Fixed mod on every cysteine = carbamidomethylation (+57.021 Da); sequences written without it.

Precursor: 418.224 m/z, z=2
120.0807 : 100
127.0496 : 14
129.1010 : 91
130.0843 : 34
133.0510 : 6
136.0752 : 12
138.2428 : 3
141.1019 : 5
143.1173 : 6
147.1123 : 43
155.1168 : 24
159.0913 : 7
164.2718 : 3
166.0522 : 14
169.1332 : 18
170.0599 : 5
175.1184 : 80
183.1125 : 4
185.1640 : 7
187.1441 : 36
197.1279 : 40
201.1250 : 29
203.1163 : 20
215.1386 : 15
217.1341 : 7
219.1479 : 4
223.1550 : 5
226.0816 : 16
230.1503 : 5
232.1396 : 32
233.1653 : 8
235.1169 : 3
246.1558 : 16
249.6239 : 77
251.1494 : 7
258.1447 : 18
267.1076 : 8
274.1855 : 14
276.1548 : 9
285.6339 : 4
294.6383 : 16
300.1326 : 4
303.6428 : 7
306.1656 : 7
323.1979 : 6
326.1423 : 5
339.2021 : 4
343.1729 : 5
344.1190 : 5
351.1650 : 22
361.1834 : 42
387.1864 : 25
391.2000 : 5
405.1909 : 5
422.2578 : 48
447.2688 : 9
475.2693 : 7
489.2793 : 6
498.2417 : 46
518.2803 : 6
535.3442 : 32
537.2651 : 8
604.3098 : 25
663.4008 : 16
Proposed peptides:
#1 [-17.0265]-QLLHEGR, probability 0.98
Elemental formula: C36H58N12O11
Monoisotopic mass: 834.4348 Da
Explained intensity: 31%
Backbone bonds with an ion: 5 of 6
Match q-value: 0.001
Protein match: Epididymis-specific alpha-mannosidase (Man2b2, O54782)
Residues: 98-104
Observed mass: 834.433 Da
Residues the ladder does not order: Q1-L2
Fragment matches:
ion	m/z
y1	175.12
a2	197.13
y2	232.14
y4++	249.62
y5++	306.17
y3-H2O	343.17
y3	361.18
a4	447.27
b4	475.27
y4	498.24
b5	604.31

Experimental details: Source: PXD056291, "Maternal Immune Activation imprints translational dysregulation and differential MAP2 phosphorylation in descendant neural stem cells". The sample analysed here came from Mus musculus. The sample: material: neural stem cell line from fetal forebrain. Protease used: trypsin. Acquired on Q Exactive.